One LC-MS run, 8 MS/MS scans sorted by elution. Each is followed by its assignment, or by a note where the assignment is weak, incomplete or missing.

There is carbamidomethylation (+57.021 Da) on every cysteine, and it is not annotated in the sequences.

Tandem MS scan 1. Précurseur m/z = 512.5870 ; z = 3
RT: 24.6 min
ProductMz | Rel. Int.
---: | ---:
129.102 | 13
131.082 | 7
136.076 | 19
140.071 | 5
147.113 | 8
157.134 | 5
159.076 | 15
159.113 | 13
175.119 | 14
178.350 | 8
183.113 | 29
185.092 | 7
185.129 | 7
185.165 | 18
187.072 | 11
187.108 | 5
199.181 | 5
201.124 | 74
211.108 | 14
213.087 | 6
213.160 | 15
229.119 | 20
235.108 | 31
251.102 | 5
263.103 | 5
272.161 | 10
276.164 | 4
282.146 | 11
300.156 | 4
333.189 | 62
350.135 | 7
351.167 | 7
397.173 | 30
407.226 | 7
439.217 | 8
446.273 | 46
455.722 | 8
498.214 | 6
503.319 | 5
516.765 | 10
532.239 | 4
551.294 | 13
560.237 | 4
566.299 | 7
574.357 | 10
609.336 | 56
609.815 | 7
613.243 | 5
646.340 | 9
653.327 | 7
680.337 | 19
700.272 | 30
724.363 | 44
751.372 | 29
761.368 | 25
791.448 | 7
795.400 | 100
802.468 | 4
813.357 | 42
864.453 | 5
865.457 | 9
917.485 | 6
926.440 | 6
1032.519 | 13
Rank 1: ETSSVDDDLADLKK (90%)
Intensity explained: 9%
Peak assignments: y1-18 129.102; y9 1032.519; y5 574.357; y9^2+ 516.765; y1 147.113; y10^2+ 566.299; y12^2+ 653.327; y11^2+ 609.815; b2-18 213.087; y4 503.319; y7 802.468

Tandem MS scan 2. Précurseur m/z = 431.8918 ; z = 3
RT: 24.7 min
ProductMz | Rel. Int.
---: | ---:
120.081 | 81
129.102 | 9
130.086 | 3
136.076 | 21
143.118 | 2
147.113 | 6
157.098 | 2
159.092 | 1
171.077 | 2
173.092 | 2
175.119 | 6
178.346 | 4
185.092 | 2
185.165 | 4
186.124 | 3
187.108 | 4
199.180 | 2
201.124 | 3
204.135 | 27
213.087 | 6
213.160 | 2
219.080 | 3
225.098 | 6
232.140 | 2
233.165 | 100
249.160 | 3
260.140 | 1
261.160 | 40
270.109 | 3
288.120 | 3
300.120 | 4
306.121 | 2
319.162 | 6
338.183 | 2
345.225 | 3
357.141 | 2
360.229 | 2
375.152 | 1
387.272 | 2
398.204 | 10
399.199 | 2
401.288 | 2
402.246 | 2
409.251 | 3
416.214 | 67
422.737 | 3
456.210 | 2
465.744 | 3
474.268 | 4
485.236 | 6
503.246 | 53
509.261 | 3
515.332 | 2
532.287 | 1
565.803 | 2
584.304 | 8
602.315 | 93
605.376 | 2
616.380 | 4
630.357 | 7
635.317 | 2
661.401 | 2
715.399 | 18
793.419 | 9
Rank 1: YLSHYGVELGR (90%)
Intensity explained: 9%
Peak assignments: imm. Y 136.076; y7 793.419; y6 630.357; y1 175.119; y4 474.268; a2 249.160; y8^2+ 465.744; y9^2+ 509.261; y3 345.225; y2 232.140; y10^2+ 565.803

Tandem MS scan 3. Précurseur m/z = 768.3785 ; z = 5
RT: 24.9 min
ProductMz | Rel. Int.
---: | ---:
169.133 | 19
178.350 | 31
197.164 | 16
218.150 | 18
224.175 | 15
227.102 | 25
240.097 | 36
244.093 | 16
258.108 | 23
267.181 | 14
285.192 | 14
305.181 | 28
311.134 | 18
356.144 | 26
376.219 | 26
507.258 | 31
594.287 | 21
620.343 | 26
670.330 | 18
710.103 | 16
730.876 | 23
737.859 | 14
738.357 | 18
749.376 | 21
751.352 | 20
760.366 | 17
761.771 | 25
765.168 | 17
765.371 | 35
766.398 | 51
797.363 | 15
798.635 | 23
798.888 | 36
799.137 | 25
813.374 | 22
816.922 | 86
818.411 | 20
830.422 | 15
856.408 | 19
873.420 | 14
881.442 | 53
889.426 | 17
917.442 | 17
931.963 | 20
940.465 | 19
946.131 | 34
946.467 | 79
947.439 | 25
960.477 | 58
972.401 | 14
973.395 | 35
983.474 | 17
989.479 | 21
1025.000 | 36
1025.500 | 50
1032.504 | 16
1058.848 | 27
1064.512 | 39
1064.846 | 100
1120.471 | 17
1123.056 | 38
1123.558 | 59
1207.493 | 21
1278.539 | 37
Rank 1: [Carbamyl]-KLSSSTPEEPDHNKPVEGTETATRPATNAELMASAK (60%); else K[Carbamyl]LSSSTPEEPDHNKPVEGTETATRPATNAELMASAK (20%); else none of these (20%)
Peak assignments, assuming the first: y30^3+ iso1 1064.846; y16^2+ 816.922; y27^3+ iso1 946.467; y22^2+ iso1 1123.558; y19^2+ 960.477; y17^2+ 881.442; y15^2+ 766.398; y20^2+ iso1 1025.500; y30^3+ 1064.512; y22^2+ 1123.056; y20^2+ 1025.000; y27^3+ 946.131; y5 507.258; y3 305.181; y4 376.219; y6 620.343; internal PEE 356.144; y14^2+ 730.876; y18^2+ 931.963; b8-17 856.408; y2 218.150; y9-17 917.442; b2-18 267.181; b2 285.192

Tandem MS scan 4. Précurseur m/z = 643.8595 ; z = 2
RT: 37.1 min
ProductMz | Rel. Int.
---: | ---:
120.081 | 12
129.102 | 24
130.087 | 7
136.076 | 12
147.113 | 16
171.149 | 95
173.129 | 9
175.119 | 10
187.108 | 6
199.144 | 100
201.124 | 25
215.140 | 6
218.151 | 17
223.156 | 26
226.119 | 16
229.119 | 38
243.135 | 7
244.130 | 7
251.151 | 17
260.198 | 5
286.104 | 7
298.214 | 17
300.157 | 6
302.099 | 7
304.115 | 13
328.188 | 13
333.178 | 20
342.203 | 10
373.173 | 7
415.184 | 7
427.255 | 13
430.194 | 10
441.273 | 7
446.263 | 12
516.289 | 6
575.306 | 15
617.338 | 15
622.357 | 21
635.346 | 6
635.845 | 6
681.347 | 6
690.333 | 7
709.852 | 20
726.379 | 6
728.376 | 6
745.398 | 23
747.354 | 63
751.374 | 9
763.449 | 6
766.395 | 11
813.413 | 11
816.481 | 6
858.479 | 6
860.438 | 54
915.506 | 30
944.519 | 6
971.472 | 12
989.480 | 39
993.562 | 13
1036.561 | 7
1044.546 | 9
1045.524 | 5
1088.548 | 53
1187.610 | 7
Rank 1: HIDETLK[Carbamyl]FLK (35%); else none of these (65%)
Peak assignments: a2 223.156; y1-18 129.102; b2 251.151; y1 147.113; imm. F 120.081; y1-17 130.087; y8 1036.561; precursor-17^2+ iso1 635.845; precursor-17^2+ 635.346; y2 260.198

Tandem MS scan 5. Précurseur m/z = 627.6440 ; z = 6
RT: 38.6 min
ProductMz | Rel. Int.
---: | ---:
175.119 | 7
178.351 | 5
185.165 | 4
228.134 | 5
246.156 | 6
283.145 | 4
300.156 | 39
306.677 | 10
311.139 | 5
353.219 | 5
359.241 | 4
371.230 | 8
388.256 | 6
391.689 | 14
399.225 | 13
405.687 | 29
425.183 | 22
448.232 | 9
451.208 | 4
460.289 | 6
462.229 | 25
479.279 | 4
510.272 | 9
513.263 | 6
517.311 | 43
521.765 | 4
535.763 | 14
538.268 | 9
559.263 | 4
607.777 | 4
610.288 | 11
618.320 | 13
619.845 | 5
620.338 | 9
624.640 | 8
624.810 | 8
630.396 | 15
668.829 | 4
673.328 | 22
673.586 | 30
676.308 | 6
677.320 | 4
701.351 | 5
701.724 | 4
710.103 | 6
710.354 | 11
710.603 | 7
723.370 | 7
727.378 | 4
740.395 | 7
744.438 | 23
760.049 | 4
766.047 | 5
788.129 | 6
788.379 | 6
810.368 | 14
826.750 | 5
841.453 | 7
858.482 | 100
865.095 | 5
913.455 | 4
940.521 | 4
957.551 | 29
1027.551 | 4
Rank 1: WRSENHLFPDAIGHHIQGVTIHDGEWDSHGAIK selected as M+1 (90%)
Intensity explained: 29%
Peak assignments: internal DAI 300.156; b6^2+ 405.687; b7^2+ 462.229; b6 810.368; b8^2+ 535.763; y7-17 710.354; y6^2+ 306.677; precursor-17^6+ 624.640; y4-17 371.230; precursor-17^6+ iso1 624.810; y12^2+ 676.308; y4 388.256; b20^3+ 766.047; y24^3+ 865.095; y23^3+ 826.750; y11^2+ 607.777; y7 727.378; y8 913.455; y12^3+ 451.208; b11^2+ 677.320; b4 559.263

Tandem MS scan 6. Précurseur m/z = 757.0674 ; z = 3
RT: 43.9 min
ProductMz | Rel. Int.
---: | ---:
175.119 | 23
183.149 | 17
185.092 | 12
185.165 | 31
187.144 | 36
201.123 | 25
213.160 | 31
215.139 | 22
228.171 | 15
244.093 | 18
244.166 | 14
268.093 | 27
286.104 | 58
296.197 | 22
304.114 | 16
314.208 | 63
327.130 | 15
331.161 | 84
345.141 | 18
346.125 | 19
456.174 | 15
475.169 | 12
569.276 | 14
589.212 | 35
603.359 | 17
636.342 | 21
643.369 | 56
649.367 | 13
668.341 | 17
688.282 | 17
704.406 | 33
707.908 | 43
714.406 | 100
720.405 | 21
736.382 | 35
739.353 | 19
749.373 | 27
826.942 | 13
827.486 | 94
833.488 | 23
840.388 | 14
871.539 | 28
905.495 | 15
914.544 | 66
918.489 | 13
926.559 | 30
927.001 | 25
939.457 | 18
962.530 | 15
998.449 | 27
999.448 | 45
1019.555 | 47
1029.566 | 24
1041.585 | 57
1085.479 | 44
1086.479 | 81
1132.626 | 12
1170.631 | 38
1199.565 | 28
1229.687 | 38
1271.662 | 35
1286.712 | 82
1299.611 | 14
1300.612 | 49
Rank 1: DSTITVGTQHSLDPLTSVK[Carbamyl]AR (40%); else none of these (60%)
Peak assignments: y8 914.544; b3-18 286.104; y11 1229.687; y6 704.406; y17^2+ 927.001; y9 1029.566; y1 175.119; y5 603.359; b3 304.114; y15^2+ 826.942; y17-17^2+ 918.489

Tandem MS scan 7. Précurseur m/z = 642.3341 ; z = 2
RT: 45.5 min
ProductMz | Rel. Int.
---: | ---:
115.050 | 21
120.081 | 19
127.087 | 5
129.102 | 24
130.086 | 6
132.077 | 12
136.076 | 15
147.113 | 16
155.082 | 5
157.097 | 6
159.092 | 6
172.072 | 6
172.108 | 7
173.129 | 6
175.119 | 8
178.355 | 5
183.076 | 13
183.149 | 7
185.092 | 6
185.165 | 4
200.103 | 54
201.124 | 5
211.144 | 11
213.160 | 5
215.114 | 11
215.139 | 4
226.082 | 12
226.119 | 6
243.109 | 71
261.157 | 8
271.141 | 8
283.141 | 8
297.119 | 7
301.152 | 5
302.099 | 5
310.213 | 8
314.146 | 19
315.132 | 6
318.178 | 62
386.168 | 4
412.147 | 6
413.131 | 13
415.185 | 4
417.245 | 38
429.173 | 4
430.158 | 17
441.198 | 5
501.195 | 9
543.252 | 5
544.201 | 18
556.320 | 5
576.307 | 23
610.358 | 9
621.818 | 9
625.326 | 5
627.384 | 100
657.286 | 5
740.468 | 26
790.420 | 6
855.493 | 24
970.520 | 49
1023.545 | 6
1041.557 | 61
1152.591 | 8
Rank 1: [Carbamyl]-AQADDLPLVGNK (80%); else none of these (20%)
Peak assignments: y6 627.384; b2 243.109; y3 318.178; y10 1041.557; internal QA 200.103; y9 970.520; y4 417.245; y7 740.468; y1-18 129.102; y8 855.493; y11-18^2+ 576.307; b1 115.050; b3 314.146; b5 544.201; internal QADD 430.158; y1 147.113; b2-17 226.082; internal LP 211.144; a2 215.114; y6-17 610.358; internal PLV 310.213; y2 261.157; internal VGN 271.141; y11-17 1152.591; internal LP-28 183.149; b3-17 297.119; internal QA-28 172.108; y1-17 130.086; y10-18 1023.545; internal QAD 315.132; internal VG 157.097; b4-17 412.147; internal GN 172.072; internal ADD 302.099; internal LV 213.160; internal DDLP 441.198; y3-17 301.152; b6 657.286; internal ADDL 415.185; internal LV-28 185.165; b4 429.173

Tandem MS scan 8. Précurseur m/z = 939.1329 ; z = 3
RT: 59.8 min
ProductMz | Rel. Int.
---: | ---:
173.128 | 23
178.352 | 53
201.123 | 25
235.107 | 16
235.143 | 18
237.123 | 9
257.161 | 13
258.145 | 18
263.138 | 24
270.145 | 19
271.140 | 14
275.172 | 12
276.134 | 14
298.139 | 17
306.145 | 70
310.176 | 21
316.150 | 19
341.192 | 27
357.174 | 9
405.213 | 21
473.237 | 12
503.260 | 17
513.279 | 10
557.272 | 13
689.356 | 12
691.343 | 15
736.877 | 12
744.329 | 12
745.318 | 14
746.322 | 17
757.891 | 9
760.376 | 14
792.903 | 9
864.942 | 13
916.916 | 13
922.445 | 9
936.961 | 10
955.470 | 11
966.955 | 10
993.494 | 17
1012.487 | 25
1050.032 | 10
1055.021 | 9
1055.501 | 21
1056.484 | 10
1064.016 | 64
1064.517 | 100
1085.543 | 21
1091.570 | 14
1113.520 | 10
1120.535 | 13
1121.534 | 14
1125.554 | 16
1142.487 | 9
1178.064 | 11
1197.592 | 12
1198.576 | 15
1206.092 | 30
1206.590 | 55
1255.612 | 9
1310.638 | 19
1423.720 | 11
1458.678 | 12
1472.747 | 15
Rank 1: [Carbamyl]-VYVGNLPWDVDNGRLEQLFSEHGK (35%); else none of these (65%)
Peak assignments: y18^2+ iso1 1064.517; b2 306.145; y18^2+ 1064.016; y21^2+ iso1 1206.590; y21^2+ 1206.092; y3 341.192; y18-17^2+ 1055.501; b3 405.213; internal VGN 271.140; b19-17^2+ 1121.534; y15^2+ 864.942; y5 557.272; b6 689.356; y21-17^2+ 1197.592; y8^2+ 473.237; b8-17 955.470; y16^2+ 922.445; y13^2+ 757.891; y22^2+ 1255.612; y18-18^2+ 1055.021

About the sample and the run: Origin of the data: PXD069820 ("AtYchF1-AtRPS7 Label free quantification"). The sample under study is from Arabidopsis thaliana. Label-free proteomics of Arabidopsis seedlings overexpressing AtYchF1 or AtRPS7 in their respective knockdown mutant backgrounds. Lines expressing interaction-deficient mutant forms are included to assess the functional significance of the YchF1–RPS7 interaction, with Columbia wild type as a control. The sample: material: whole seedlings; time: 11 days old. The proteins underwent trypsin digestion. How were the spectra acquired? On Orbitrap Fusion Lumos, using HCD.